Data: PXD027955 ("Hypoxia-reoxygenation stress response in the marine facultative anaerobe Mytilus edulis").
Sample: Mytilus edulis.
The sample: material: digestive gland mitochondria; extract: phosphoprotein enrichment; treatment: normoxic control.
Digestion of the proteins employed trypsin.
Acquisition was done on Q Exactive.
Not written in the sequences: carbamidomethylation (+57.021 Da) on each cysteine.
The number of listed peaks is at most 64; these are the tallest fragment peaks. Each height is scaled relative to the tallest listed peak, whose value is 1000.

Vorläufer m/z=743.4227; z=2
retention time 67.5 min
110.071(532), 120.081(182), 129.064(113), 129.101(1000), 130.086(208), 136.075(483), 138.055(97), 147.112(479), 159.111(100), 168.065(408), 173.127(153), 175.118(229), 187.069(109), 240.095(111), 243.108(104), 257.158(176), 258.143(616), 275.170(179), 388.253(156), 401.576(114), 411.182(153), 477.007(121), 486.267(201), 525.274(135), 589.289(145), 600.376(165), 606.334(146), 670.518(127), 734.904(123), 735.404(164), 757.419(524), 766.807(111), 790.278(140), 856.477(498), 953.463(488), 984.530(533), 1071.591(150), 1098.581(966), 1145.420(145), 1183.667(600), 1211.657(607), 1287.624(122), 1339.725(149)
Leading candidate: TRLDLTGVQNLQK
Probability correct: 0.99
Modifications: none | Molecular formula: C63H112N20O21 | Precursor error: -0.2 ppm | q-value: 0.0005 | Source protein: SPTA (MEDL_68691, A0A8S3VPY6)
Peak identities:
- 129.101: y1-H2O
- 130.086: y1-NH3
- 147.112: y1
- 243.108: int(QN)
- 257.158: y2-H2O
- 258.143: y2-NH3
- 275.170: y2
- 388.253: y3
- 486.267: b4
- 606.334: b11^2
- 734.904: p-NH3^2
- 735.404: p-NH3^2 13C
- 757.419: b7
- 856.477: b8
- 984.530: b9
- 1098.581: b10
- 1183.667: a11
- 1211.657: b11
- 1339.725: b12